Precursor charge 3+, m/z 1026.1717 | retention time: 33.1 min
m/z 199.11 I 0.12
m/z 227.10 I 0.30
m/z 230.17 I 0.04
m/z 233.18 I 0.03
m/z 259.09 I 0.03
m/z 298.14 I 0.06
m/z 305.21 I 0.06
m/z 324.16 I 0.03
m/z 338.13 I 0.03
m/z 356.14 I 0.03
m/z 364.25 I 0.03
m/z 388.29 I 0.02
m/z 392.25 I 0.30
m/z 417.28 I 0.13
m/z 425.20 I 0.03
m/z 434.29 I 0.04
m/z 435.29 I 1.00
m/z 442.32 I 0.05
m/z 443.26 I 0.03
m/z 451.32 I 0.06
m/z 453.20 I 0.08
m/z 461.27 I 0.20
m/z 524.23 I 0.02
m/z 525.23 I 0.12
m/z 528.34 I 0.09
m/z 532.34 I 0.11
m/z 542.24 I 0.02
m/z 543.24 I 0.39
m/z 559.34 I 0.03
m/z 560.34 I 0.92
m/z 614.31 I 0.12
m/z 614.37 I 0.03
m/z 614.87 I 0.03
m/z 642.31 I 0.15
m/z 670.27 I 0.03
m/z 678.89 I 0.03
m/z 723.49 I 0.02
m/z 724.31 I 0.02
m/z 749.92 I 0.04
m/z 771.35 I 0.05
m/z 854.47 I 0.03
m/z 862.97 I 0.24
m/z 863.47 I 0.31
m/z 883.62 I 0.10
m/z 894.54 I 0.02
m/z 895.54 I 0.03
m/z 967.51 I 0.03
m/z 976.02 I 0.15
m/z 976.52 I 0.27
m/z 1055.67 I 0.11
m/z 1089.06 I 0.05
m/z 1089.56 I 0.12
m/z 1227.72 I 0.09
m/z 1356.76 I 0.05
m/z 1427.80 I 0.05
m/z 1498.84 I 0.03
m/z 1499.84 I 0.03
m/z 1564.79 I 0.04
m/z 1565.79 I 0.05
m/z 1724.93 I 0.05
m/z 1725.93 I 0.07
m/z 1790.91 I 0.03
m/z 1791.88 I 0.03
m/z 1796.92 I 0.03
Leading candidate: (+304.21)-SC(+47.98)VEEPEPEPEAAEGDGDK(+304.21)K(+304.21), 0.90
Precursor error: -2.6 ppm
Bond coverage: 14 of 19
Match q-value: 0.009
From protein: Hepatoma-derived growth factor (HDGF, P51858)
Protein positions: 107-126
Organism: Homo sapiens
Residues whose order the peaks leave open: P6-E7, P8-E9, P10-E11, G15-D16, G17-D18
Annotation: 298.14 int PEA, 305.21 tag ion, 324.16 int PEP, 338.13 int EEP-H2O, 356.14 int EEP, 364.25 a1, 392.25 b1, 442.32 y2^2, 451.32 y1, 453.20 int EPEP, 524.23 int PEPEA, 525.23 b2-H2O, 528.34 y4^2, 543.24 b2, 614.31 a3, 614.37 y6^2, 614.87 y6^2 13C, 642.31 b3, 678.89 y7^2, 749.92 y9^2, 771.35 b4, 862.97 y11^2, 863.47 y11^2 13C, 883.62 y2, 967.51 y13-NH3^2, 976.02 y13^2, 976.52 y13^2 13C, 1055.67 y4, 1089.06 y15^2, 1089.56 y15^2 13C, 1227.72 y6, 1356.76 y7, 1427.80 y8, 1498.84 y9, 1499.84 y9 13C, 1724.93 y11, 1725.93 y11 13C

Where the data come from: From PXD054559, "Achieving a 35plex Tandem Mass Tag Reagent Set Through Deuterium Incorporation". The material is from Homo sapiens. Sample details: material: cells. The digestion used trypsin. Which fragmentation method? HCD.